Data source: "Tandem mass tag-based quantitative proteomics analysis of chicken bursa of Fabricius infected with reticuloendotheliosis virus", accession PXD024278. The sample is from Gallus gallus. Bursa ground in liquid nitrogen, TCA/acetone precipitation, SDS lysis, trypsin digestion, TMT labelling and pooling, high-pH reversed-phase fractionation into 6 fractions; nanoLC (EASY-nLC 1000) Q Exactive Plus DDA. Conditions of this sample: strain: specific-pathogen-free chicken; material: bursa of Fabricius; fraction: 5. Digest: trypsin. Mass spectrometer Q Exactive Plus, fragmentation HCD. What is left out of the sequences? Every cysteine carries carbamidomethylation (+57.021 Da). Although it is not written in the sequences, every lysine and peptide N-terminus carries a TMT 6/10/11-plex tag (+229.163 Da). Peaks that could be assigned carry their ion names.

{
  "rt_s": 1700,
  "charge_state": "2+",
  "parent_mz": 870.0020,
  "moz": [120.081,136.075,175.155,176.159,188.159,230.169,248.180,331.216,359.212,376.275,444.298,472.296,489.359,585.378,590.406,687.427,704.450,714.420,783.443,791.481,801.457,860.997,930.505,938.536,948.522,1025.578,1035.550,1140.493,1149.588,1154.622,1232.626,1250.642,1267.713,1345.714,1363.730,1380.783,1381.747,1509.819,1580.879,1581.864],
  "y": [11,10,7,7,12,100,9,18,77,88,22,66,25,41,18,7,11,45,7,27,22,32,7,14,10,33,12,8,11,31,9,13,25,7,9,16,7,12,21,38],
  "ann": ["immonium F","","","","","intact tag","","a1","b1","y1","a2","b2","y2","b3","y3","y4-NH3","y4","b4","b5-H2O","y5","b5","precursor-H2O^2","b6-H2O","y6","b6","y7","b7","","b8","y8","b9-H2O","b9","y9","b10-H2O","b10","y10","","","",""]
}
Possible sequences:
1. EIIESFSNTIK 99%
PTMs: only the fixed ones; Elemental formula: C73[13C]8H133N15[15N]2O24; Calculated monoisotopic mass: 1737.9918 Da; Mass error: -1.4 ppm; Explained intensity: 86%; Cleavages seen: 10 of 10; Residues the ladder does not order: none